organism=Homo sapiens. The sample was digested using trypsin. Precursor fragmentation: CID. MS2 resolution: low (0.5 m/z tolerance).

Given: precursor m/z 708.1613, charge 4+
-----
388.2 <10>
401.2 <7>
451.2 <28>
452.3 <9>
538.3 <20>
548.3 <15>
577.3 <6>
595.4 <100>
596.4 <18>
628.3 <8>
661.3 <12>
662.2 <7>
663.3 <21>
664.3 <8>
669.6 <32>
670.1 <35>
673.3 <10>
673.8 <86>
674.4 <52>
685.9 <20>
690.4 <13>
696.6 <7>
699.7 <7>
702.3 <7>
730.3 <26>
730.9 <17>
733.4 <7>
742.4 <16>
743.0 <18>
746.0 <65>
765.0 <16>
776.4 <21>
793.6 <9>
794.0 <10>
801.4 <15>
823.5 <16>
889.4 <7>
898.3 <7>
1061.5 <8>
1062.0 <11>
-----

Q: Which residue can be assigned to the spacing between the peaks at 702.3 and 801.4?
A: The spacing of 99.1 matches valine (V), whose residue mass is 99.1.

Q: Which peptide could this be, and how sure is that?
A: (+304.21)-VALNVSC(+57.02)ANLLDK(+304.21)DIGSK(+304.21)
How sure: 0.99

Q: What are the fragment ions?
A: 401.2 (b5^2) | 451.2 (y1) | 452.3 (y1+i) | 538.3 (y2) | 577.3 (y3-H2O) | 595.4 (y3) | 596.4 (y3+i) | 628.3 (y6^2) | 673.8 (b10^2) | 685.9 (y7^2) | 690.4 (y4-H2O) | 702.3 (b4) | 730.3 (b11^2) | 801.4 (b5) | 823.5 (y5) | 1062.0 (b14^2)

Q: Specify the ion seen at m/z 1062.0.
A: m/z 1062.0 corresponds to b14^2, i.e. the first 14 residues (VALNVSCANLLDKD), charge 2+.

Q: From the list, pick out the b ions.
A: b4, b5, b10, b11 and b14.

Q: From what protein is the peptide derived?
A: Copine-3 (CPNE3, O75131), residues 9 to 26.